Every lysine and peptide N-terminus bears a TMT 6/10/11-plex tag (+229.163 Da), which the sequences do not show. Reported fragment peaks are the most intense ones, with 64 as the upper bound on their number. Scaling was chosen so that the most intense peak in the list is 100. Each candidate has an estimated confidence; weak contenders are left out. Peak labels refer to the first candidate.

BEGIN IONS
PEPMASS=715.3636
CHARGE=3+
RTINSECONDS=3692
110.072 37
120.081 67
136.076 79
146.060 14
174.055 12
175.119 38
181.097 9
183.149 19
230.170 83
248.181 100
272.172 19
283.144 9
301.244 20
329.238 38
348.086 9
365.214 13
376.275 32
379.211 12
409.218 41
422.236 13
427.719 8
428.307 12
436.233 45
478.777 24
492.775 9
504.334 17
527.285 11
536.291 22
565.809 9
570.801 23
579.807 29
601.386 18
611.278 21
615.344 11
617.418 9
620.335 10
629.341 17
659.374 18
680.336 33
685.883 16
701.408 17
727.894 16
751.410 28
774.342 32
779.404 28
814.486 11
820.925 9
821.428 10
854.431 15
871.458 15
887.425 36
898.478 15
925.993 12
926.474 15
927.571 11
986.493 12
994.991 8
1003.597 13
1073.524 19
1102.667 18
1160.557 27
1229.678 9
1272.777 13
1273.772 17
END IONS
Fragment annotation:
ion	m/z
y1	175.12
y3	409.22
y5	611.28
y6	774.34
y7	887.43
y8	986.49
y9	1073.52
y10	1160.56
b4(2+)	379.21
b5	871.46
b5(2+)	436.23
b6(2+)	492.78
b7(2+)	536.29
b8(2+)	579.81
b9(2+)	629.34
b10(2+)	685.88
b5-17	854.43
b5-17(2+)	427.72
b7-18(2+)	527.29
b8-18(2+)	570.80
b9-18(2+)	620.34
imm F	120.08
imm Y	136.08
intact tag	230.17
Top candidate: RNQENISSVLYSDSFR, probability 0.99
Modifications: only the fixed ones; Elemental formula: C89[13C]4H147N26[15N]O31; Monoisotopic mass: 2143.0861 Da; Error: -8.0 ppm; Intensity explained: 48%; Backbone bonds with an ion: 10 of 15; Taxon: Equus caballus; Neutral mass: 2143.069 Da; Order not fixed by the main ion series: R1-E4, S12-D13, S14-F15

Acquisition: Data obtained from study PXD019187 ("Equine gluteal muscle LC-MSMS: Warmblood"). Species sampled: Equus caballus. The digestion used trypsin. Data acquired on Q Exactive HF.